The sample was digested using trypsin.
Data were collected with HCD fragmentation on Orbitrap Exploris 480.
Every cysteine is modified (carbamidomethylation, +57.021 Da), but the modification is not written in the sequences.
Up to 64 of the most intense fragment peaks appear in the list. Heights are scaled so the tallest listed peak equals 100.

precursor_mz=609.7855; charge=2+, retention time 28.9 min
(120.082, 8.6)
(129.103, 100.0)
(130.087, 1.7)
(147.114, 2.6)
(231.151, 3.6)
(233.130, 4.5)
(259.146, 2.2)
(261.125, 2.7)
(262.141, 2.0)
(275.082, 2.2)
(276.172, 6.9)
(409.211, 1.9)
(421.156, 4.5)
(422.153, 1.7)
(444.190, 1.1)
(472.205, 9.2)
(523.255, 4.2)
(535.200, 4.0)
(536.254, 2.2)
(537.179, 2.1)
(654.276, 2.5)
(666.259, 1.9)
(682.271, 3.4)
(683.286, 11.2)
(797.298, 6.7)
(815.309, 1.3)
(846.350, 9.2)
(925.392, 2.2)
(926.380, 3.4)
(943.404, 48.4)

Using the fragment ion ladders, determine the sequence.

Precursor m/z 609.7855 at 2+ works out to 1217.556 Da neutral mass.

The y series goes from the C-terminus, and its starting value is water plus a proton (19.018):
y1 147.114: +128.096 = K
y2 262.141: +115.027 = D
y3 409.211: +147.070 = F
y4 523.255: +114.044 = N
y5 683.286: +160.031 = C(+57.02)
y6 846.350: +163.064 = Y
y7 943.404: +97.054 = P
From the final y ion to the full peptide (MH+): 275.16 = perhaps F + K (order unknown)

Result: [275.16 Da]PYCNFDK, incomplete where a mass is shown.

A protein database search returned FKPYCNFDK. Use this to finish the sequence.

FK accounts for the 275.16 gap (calc. 275.163).
The whole peptide comes to 1217.554 Da, against 1217.556 measured.

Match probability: 99%
Labelled peaks: 129.103 y1-H2O, 943.404 y7, 683.286 y5, 472.205 y7++, 846.350 y6, 120.082 imm F, 276.172 b2, 797.298 internal PYCNFD, 421.156 internal PYC, 233.130 internal PY-CO, 523.255 y4, 535.200 internal PYCN, 682.271 internal PYCNF, 926.380 y7-NH3, 261.125 internal PY, 147.114 y1, 925.392 y7-H2O, 259.146 b2-NH3, 275.082 internal CN, 536.254 y8++, 537.179 internal CNFD, 262.141 y2, 666.259 y5-NH3, 409.211 y3, 422.153 internal CNF, 130.087 y1-NH3